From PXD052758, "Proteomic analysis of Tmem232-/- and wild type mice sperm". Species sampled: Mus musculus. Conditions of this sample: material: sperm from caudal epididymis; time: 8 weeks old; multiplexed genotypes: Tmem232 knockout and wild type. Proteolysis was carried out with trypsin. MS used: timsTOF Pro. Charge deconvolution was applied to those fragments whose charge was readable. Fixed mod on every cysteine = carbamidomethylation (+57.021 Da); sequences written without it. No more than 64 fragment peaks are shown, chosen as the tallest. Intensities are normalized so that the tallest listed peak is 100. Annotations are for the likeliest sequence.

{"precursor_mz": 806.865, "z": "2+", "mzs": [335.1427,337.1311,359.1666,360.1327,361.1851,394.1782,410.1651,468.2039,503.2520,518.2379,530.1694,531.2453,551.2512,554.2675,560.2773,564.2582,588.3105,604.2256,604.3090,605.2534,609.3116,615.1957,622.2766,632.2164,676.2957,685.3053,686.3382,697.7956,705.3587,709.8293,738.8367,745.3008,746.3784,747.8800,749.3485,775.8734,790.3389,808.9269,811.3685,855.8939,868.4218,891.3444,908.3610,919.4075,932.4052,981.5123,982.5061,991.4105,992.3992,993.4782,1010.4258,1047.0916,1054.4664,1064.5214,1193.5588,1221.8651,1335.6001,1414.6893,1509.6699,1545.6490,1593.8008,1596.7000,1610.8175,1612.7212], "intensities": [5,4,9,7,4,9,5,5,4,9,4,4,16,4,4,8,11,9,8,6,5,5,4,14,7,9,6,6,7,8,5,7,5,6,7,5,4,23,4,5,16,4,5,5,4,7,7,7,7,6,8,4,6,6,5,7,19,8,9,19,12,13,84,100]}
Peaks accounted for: y3 at 394.1782, y5 at 604.3090, y6 at 705.3587, y7 at 868.4218, y8 at 981.5123, y11 at 1335.6001, b5 at 632.2164, b6 at 745.3008, b7 at 908.3610, b5-NH3 at 615.1957, b7-NH3 at 891.3444, b8-H2O at 991.4105, b8-NH3 at 992.3992, a5 at 604.2256, precursor at 1612.7212
Best candidate: NYCGHIYTPISCK
P(correct): 99%
Modified residues: only the fixed ones; Elemental formula: C70H105N19O21S2; Calculated mass: 1611.7174 Da; Share of listed intensity explained: 34%; Taxon: Mus musculus; Precursor neutral mass: 1611.715 Da